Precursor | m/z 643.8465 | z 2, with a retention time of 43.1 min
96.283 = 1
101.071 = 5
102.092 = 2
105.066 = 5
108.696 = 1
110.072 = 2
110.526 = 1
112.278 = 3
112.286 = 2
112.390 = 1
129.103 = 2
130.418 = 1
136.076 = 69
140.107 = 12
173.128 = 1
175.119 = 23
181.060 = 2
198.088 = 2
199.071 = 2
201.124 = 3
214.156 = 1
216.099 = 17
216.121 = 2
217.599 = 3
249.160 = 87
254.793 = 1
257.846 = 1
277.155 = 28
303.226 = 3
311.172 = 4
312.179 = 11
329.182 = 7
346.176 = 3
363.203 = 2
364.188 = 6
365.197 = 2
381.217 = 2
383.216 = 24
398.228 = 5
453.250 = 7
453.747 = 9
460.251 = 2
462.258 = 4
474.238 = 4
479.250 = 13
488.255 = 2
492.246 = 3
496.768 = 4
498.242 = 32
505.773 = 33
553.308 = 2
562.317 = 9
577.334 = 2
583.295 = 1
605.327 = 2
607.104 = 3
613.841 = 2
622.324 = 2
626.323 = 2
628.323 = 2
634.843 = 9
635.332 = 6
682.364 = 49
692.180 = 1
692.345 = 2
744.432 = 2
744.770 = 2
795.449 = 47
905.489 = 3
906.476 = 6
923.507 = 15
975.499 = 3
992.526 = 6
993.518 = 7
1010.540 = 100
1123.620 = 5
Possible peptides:
  YLSQLK[Propionyl]DAHR	fairly high, 90%
Elemental formula: C57H91N17O17 | Monoisotopic mass: 1285.6779 Da | Explained intensity: 88% | Source protein: Coatomer subunit epsilon (COPE, O14579) | Residues: 273-282 | Neutral mass: 1285.678 Da
Identified fragments:
imm Q 101.071
imm H 110.072
imm Y 136.076
internal LS-CO 173.128
y1+ 175.119
internal SQ-H2O 198.088
internal LS 201.124
internal SQ 216.099
a2+ 249.160
b2+ 277.155
internal LSQ-H2O 311.172
y2+ 312.179
internal LSQ 329.182
b3-H2O+ 346.176
b3+ 364.188
y3+ 383.216
y6++ 398.228
y7-H2O++ 453.250
y7-NH3++ 453.747
y7++ 462.258
b4-H2O+ 474.238
b4+ 492.246
y8-H2O++ 496.768
y4+ 498.242
y8++ 505.773
y9-H2O++ 553.308
y9++ 562.317
a5+ 577.334
b5+ 605.327
precursor-H2O++ 634.843
precursor-NH3++ 635.332
y5+ 682.364
y6+ 795.449
y7-H2O+ 905.489
y7-NH3+ 906.476
y7+ 923.507
y8-H2O+ 992.526
y8-NH3+ 993.518
y8+ 1010.540
y9+ 1123.620

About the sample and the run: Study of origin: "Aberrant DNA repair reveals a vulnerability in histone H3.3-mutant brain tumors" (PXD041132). This one is from Homo sapiens. The sample: strain: U2OS; material: cells (histone gel bands from total extract). The enzyme used for digestion was trypsin. Acquired on Q Exactive HF with HCD.